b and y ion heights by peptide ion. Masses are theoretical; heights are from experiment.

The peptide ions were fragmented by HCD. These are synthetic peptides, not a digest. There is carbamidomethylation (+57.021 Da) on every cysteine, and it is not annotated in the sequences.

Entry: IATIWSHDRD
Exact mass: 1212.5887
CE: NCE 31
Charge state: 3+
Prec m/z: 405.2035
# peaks
815.34 999 (y(6)), 629.26 789 (y(5)), 408.18 450 (y(6)++), 542.23 280 (y(4)), 550.76 180 (y(9)++)
185.13 170 (b(2)), 464.72 170 (y(7)++), 515.24 170 (y(8)++), 290.15 160 (y(2)), 271.62 110 (y(4)++)
928.43 100 (y(7)), 405.17 80 (y(3)), 405.22 80 (b(7)++), 315.14 70 (y(5)++), 286.18 20 (b(3))
END

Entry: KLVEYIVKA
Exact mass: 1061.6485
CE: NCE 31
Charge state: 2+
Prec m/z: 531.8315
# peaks
218.15 999 (y(2)), 845.51 812 (b(7)), 746.44 655 (b(6)), 821.48 624 (y(7)), 934.56 406 (y(8))
633.36 343 (b(5)), 317.22 281 (y(3)), 722.41 250 (y(6)), 341.25 187 (b(3)), 593.37 187 (y(5))
242.19 156 (b(2)), 470.30 125 (b(4)), 430.30 94 (y(4))
END

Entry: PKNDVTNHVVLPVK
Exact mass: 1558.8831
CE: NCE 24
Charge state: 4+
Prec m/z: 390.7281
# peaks
343.23 999 (y(3)), 503.81 989 (y(9)++), 453.73 929 (b(8)++), 552.79 859 (b(10)++), 609.34 769 (b(11)++)
555.39 709 (y(5)), 455.22 500 (b(4)), 228.12 470 (b(4)++), 503.26 470 (b(9)++), 147.11 430 (y(1))
456.32 390 (y(4)), 396.26 280 (y(7)++), 654.45 250 (y(6)), 302.82 230 (b(8)+++), 277.65 220 (b(5)++)
335.84 170 (b(9)+++), 453.28 160 (y(8)++), 226.15 110 (b(2)), 246.18 100 (y(2)), 769.38 100 (b(7))
172.12 90 (y(3)++), 791.51 90 (y(7)), 488.28 80 (y(13)+++), 327.73 70 (y(6)++), 368.86 70 (b(10)+++)
340.20 60 (b(3)), 554.29 20 (b(5)), 667.88 20 (y(12)++)
END

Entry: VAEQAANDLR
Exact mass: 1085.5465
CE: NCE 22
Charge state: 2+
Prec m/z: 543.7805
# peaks
458.73 999 (y(8)++), 588.31 899 (y(5)), 659.35 809 (y(6)), 171.11 649 (b(2)), 288.20 460 (y(2))
787.41 440 (y(7)), 517.27 420 (y(4)), 300.16 400 (b(3)), 499.25 400 (b(5)), 494.25 360 (y(9)++)
916.45 330 (y(8)), 428.21 310 (b(4)), 394.21 180 (y(7)++), 403.23 160 (y(3)), 175.12 130 (y(1))
570.29 130 (b(6)), 799.36 130 (b(8)), 987.49 120 (y(9)), 684.33 30 (b(7)), 912.44 30 (b(9))
330.18 20 (y(6)++)
END

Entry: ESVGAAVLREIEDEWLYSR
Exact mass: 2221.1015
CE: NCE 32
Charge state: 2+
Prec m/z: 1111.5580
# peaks
853.42 999 (y(6)), 1369.70 799 (b(13)), 175.12 430 (y(1)), 724.38 430 (y(5)), 1047.04 350 (y(18)++)
854.44 320 (y(13)++), 1498.74 310 (b(14)), 1339.62 180 (y(10)), 968.45 170 (y(7)), 1254.67 150 (b(12))
425.21 140 (y(3)), 1210.57 120 (y(9)), 1097.49 110 (y(8)), 262.15 100 (y(2)), 538.30 100 (y(4))
515.25 90 (b(6)), 883.50 90 (b(9)), 1012.54 80 (b(10)), 1797.90 80 (b(16)), 217.08 70 (b(2))
1684.82 70 (b(15)), 1125.63 60 (b(11)), 614.31 50 (b(7)), 842.91 50 (b(15)++), 925.48 40 (y(15)++)
953.99 40 (y(16)++), 444.21 30 (b(5)), 727.40 30 (b(8)), 749.87 30 (b(14)++), 889.96 30 (y(14)++)
899.45 30 (b(16)++), 563.32 20 (b(11)++)
END

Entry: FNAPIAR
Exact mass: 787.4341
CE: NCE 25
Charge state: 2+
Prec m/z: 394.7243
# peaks
456.29 999 (y(4)), 527.33 789 (y(5)), 262.12 669 (b(2)), 641.37 350 (y(6)), 359.24 180 (y(3))
228.65 170 (y(4)++), 333.16 130 (b(3)), 175.12 70 (y(1)), 246.16 60 (y(2)), 264.17 50 (y(5)++)
END

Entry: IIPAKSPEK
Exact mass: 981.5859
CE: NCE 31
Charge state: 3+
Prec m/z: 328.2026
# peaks
373.21 999 (y(3)), 378.72 889 (y(7)++), 659.37 859 (y(6)), 147.11 669 (y(1)), 460.24 669 (y(4))
588.34 420 (y(5)), 227.18 180 (b(2)), 187.11 80 (y(3)++), 276.16 80 (y(2)), 330.19 80 (y(6)++)
435.26 60 (y(8)++), 756.43 50 (y(7))
END

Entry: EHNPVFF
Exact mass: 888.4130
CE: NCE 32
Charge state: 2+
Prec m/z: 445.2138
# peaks
166.09 999 (y(1)), 381.15 979 (b(3)), 267.11 739 (b(2)), 313.15 490 (y(2)), 577.27 440 (b(5))
478.20 260 (b(4)), 724.34 50 (b(6))
END

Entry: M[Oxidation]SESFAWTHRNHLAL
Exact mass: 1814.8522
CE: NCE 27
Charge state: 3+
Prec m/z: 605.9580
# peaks
726.88 999 (y(12)++), 791.40 749 (y(13)++), 834.92 669 (y(14)++), 235.07 559 (b(2)), 609.83 440 (y(10)++)
683.36 390 (y(11)++), 203.14 250 (y(2)), 364.12 240 (b(3)), 574.31 240 (y(9)++), 750.83 200 (b(12)++)
481.27 120 (y(8)++), 132.10 110 (y(1)), 807.37 80 (b(13)++), 860.48 80 (y(7)), 682.30 70 (b(11)++)
961.53 70 (y(8)), 430.75 60 (y(7)++), 723.43 60 (y(6)), 316.22 50 (y(3)), 451.15 40 (b(4))
453.28 30 (y(4)), 842.89 30 (b(14)++), 1147.61 30 (y(9)), 567.32 20 (y(5)), 625.27 20 (b(10)++)
1218.65 10 (y(10))
END

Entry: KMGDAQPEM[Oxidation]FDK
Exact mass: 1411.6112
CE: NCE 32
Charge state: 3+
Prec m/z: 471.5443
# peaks
782.34 999 (y(6)), 432.19 649 (b(4)), 503.23 639 (b(5)), 391.67 619 (y(6)++), 556.24 330 (y(4))
147.11 270 (y(1)), 409.21 260 (y(3)), 685.29 190 (y(5)), 262.14 180 (y(2)), 631.29 180 (b(6))
260.14 100 (b(2)), 317.16 90 (b(3)), 252.12 20 (b(5)++), 316.15 10 (b(6)++)
END

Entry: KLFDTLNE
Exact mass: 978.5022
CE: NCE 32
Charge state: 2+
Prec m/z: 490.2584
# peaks
605.33 999 (b(5)), 718.41 769 (b(6)), 148.06 739 (y(1)), 262.10 679 (y(2)), 504.28 310 (b(4))
832.46 310 (b(7)), 389.25 230 (b(3)), 242.19 120 (b(2)), 303.17 40 (b(5)++)
END

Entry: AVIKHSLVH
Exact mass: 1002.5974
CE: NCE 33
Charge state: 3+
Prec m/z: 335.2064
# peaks
156.08 999 (y(1)), 592.32 310 (y(5)), 296.66 260 (y(5)++), 455.26 220 (y(4)), 255.15 210 (y(2))
360.71 90 (y(6)++), 171.11 80 (b(2)), 720.42 80 (y(6)), 368.23 70 (y(3)), 417.25 40 (y(7)++)
END

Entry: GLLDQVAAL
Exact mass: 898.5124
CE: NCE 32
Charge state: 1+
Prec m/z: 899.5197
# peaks
399.22 999 (b(4)), 626.35 823 (b(6)), 284.20 808 (b(3)), 527.28 808 (b(5)), 171.11 617 (b(2))
697.39 485 (b(7)), 768.43 250 (b(8)), 203.14 162 (y(2)), 274.18 73 (y(3)), 373.24 73 (y(4))
501.30 59 (y(5)), 132.10 29 (y(1))
END

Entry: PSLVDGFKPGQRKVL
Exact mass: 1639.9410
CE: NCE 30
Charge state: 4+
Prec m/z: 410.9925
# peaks
622.86 999 (y(11)++), 672.39 969 (y(12)++), 797.50 849 (y(7)), 399.25 699 (y(7)++), 565.35 470 (y(10)++)
463.30 310 (y(8)++), 377.23 290 (y(10)+++), 185.09 240 (b(2)), 298.18 220 (b(3)), 132.10 190 (y(1))
512.27 120 (b(5)), 397.24 100 (b(4)), 700.45 100 (y(6)), 448.60 70 (y(12)+++), 728.94 60 (y(13)++)
415.58 50 (y(11)+++), 515.30 50 (y(14)+++), 925.59 50 (y(8)), 486.29 40 (y(13)+++), 536.83 40 (y(9)++)
231.17 30 (y(2)), 358.23 30 (y(9)+++), 350.73 20 (y(6)++), 470.93 20 (b(13)+++)
END